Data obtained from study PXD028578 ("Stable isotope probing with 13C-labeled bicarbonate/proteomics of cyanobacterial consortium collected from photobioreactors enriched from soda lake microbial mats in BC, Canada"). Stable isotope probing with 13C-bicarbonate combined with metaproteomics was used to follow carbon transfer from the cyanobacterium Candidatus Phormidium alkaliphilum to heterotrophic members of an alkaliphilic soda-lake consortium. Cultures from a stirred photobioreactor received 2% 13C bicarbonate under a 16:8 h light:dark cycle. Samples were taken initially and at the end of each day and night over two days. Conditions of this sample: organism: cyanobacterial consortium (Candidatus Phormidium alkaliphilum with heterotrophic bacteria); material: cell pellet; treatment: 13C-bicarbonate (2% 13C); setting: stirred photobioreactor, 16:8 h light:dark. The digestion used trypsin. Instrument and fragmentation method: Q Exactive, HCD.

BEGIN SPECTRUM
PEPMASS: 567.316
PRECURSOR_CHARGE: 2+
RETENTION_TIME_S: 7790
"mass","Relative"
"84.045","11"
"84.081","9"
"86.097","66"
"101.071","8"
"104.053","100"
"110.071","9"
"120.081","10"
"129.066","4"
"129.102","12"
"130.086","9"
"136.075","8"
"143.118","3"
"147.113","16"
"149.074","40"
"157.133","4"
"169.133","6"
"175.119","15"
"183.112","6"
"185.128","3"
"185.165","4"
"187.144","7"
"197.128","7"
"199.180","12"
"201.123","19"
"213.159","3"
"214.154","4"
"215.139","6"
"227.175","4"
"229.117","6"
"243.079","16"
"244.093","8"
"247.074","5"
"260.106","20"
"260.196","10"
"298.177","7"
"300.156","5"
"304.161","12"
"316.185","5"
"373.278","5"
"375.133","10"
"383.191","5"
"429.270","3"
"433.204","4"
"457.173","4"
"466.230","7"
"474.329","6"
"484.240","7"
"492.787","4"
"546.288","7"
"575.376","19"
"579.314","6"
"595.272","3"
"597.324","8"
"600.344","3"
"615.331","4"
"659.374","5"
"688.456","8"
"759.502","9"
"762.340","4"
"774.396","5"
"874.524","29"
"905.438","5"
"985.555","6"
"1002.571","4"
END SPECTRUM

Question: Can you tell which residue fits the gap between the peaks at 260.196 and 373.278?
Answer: That is a gap of 113.082, so it matches leucine or isoleucine (L/I) (residue mass 113.084).

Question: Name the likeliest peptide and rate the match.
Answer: MQDAITTLIK
P(correct): 99%

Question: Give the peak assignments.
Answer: 147.113: y1, 260.196: y2, 373.278: y3, 474.329: y4, 575.376: y5, 688.456: y6, 759.502: y7, 874.524: y8, 1002.571: y9, 260.106: b2, 375.133: b3, 129.102: y1-H2O, 130.086: y1-NH3, 985.555: y9-NH3, 492.787: y9-H2O++, 243.079: b2-NH3, 157.133: AI-CO internal, 185.128: AI internal, 187.144: IT-CO internal, 197.128: IT-H2O internal, 199.180: LI-CO internal, 215.139: IT internal, 227.175: LI internal, 244.093: QD internal, 298.177: ITT-H2O internal, 300.156: DAI internal, 316.185: ITT internal, 429.270: ITTL internal, 84.045: immonium Q-NH3, 84.081: immonium K-NH3, 86.097: immonium L/I, 101.071: immonium Q, 104.053: immonium M

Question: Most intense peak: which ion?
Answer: Ion immonium M is the peak at m/z 104.053: the immonium ion of methionine.